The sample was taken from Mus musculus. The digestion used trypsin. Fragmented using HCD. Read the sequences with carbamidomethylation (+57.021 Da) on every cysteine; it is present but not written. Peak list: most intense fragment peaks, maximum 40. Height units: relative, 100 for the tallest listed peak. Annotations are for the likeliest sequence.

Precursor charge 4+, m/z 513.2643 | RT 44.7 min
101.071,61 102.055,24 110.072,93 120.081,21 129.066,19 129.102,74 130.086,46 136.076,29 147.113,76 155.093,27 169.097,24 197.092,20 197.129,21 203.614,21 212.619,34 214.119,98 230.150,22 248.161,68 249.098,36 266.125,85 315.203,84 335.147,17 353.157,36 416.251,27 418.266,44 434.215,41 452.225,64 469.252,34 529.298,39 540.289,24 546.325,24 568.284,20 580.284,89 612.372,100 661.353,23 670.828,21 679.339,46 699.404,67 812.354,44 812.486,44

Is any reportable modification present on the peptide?
None.

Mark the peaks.
imm(Q) = 101.071 | imm(E) = 102.055 | imm(H) = 110.072 | y1-H2O+ = 129.102 | y1-NH3+ = 130.086 | y1+ = 147.113 | y2-H2O+ = 230.150 | y2+ = 248.161 | b2-NH3+ = 249.098 | b2+ = 266.125 | b3-H2O+ = 335.147 | b3+ = 353.157 | y4+ = 418.266 | b4-H2O+ = 434.215 | b4+ = 452.225 | y5-NH3+ = 529.298 | y5+ = 546.325 | PREGQ internal = 568.284 | b5+ = 580.284 | y6+ = 661.353 | y12-NH3++ = 670.828 | y12++ = 679.339

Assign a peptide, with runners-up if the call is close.
HQSVQLPREGQEDQGLTK
Confidence in the match: 99%

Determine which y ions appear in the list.
y1, y2, y4, y5, y6 and y12.

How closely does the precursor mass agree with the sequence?
m/z calculated: 513.2633. Resulting error: +2.0 ppm.